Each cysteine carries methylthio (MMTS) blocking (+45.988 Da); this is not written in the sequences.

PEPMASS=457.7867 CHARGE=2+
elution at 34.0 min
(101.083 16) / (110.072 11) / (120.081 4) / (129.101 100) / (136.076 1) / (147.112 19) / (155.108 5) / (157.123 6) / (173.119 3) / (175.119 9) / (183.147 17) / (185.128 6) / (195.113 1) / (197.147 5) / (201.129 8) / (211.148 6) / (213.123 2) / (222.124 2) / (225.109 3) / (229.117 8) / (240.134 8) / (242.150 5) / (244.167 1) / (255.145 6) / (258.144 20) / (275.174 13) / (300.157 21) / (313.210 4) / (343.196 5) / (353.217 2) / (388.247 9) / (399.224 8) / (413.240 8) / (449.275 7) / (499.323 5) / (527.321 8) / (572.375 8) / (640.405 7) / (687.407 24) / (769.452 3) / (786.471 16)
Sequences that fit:
#1 KVDIALQK - 0.99
Mods: none; Elemental formula: C41H75N11O12; Error: -0.9 ppm; Intensity explained: 66%; Measured neutral mass: 913.559 Da; Residues whose order the peaks leave open: I4-A5
Annotation: 129.101 (y1-H2O), 147.112 (y1), 211.148 (b2-NH3), 258.144 (y2-NH3), 275.174 (y2), 300.157 (internal DIA), 343.196 (b3), 399.224 (internal VDIA), 413.240 (internal DIAL), 449.275 (precursor-NH3++), 499.323 (a5), 527.321 (b5), 572.375 (y5), 640.405 (b6), 687.407 (y6), 769.452 (y7-NH3), 786.471 (y7)

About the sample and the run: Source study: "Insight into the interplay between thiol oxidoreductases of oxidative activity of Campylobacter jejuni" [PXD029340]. Material from Campylobacter jejuni subsp. jejuni 81116 was analysed. Recorded for this sample: strain: 81116; genome: CP000814; material: cells; extract: periplasmic proteins (osmotic shock, TCA precipitation); medium: BHI with 5% fetal bovine serum; time: 16-18 h; setting: microaerobic, 37 °C. Digestion: trypsin. Acquired on Q Exactive.